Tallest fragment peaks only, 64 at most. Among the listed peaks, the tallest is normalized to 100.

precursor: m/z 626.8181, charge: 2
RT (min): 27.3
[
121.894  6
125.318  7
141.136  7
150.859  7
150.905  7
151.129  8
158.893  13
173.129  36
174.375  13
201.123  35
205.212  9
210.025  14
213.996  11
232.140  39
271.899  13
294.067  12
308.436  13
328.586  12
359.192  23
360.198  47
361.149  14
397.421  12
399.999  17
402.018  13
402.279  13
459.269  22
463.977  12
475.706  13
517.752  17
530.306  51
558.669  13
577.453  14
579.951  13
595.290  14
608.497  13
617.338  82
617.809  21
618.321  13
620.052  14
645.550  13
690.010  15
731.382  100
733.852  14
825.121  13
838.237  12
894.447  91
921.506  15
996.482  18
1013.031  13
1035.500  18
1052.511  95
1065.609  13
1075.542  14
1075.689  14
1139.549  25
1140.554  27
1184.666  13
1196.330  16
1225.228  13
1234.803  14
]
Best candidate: LSGTYNSAVQGR
Estimated confidence: very high
Mods: none; Elemental formula: C52H85N17O19; Error: +0.7 ppm; Matched intensity: 57%; Backbone bonds with an ion: 9 of 11; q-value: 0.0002; Taxon: Dehalococcoides mccartyi
Ions assigned:
| m/z | ion |
|---|---|
| 232.140 | y2 |
| 360.198 | y3 |
| 459.269 | y4 |
| 530.306 | y5 |
| 617.338 | y6 |
| 731.382 | y7 |
| 894.447 | y8 |
| 1052.511 | y10 |
| 1139.549 | y11 |
| 201.123 | b2 |
| 359.192 | b4 |
| 1035.500 | y10-NH3 |
| 517.752 | y10-H2O++ |
| 173.129 | a2 |
| 617.809 | prec-H2O++ |
| 1140.554 | y11 iso1 |

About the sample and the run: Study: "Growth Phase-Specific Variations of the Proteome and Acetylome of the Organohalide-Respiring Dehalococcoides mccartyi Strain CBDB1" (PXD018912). Source species: Dehalococcoides mccartyi CBDB1. Conditions of this sample: strain: CBDB1; material: cells; medium: carbonate-buffered synthetic medium with acetate, hydrogen and 1,2,3-trichlorobenzene. For digestion, trypsin was used.